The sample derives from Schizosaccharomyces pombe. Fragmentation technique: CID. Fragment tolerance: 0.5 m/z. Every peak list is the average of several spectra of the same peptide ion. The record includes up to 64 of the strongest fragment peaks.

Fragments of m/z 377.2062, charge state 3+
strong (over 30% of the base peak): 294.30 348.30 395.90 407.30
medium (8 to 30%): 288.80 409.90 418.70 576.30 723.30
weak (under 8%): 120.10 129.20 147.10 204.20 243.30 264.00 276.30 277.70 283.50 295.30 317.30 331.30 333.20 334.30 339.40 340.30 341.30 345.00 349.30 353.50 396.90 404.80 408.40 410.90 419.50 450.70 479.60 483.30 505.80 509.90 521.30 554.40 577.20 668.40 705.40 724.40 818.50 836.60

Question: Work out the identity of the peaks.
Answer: y2 (294.30), y3 (407.30), y3++ (204.20), y4 (554.40), y4++ (277.70), b3 (348.30), b5 (576.30), b5++ (288.80), b6 (723.30), b7++ (418.70), y2-H2O (276.30), b7-H2O (818.50), b7-H2O++ (409.90), imm F (120.10), y3 M+1 (408.40), b5 M+1 (577.20), b6 M+1 (724.40)

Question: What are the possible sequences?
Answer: E[Glu->pyro-Glu]VHLDFLFK 0.99

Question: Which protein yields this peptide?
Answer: Fatty acid synthase subunit beta (fas1, Q9UUG0), residues 1241 to 1249.

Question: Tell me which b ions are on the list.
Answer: b3, b5, b6 and b7.

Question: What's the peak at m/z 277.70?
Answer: Peak m/z 277.70 -> y4++: the last 4 residues (FLFK), charge 2+.

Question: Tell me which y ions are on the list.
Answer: y2, y3 and y4.